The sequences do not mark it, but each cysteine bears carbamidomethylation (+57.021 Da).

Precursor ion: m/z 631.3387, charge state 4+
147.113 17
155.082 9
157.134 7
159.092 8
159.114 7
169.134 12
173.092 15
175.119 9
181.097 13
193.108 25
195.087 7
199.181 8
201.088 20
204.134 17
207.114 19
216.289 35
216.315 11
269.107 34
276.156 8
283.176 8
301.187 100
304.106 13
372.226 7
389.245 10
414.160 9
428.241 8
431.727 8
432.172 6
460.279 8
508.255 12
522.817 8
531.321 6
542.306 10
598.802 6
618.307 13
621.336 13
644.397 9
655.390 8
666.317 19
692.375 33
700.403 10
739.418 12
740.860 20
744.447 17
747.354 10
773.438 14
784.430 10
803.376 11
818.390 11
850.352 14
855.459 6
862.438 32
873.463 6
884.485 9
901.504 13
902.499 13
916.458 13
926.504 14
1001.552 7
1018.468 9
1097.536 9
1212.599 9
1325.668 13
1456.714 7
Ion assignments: 926.50 -> b9, 739.42 -> y7, 389.25 -> y3, 784.43 -> b7, 542.31 -> b5, 175.12 -> y1, 1097.54 -> y10, 655.39 -> b6, 428.24 -> b8^2, 372.23 -> y3-17, 598.80 -> y11^2, 855.46 -> b8
Match: RGQTVIEAALTSVVDQDGGVHTLR (prob. 90%)
PTMs: none
Formula: C106H180N34O37
Calculated monoisotopic mass: 2521.3249 Da
Explained intensity: 12%
Bonds covered: 10 of 23
Protein: Nucleoporin 210 (NUP210, F1MPW7)
Likely co-fragmented peptide: GHVDVLAPTVQELAALEK/3 at m/z 630.68, with 147.11 -> y1, 195.09 -> b2, 276.16 -> y2, 460.28 -> y4, 621.34 -> b6, 644.40 -> y6, 692.38 -> b7, 773.44 -> y7, 901.50 -> y8

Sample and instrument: Organism: Bos taurus. Conditions of this sample: material: anterior pituitary; time: 21 weeks of age. Digested with trypsin. Instrument and fragmentation method: Q Exactive HF, HCD.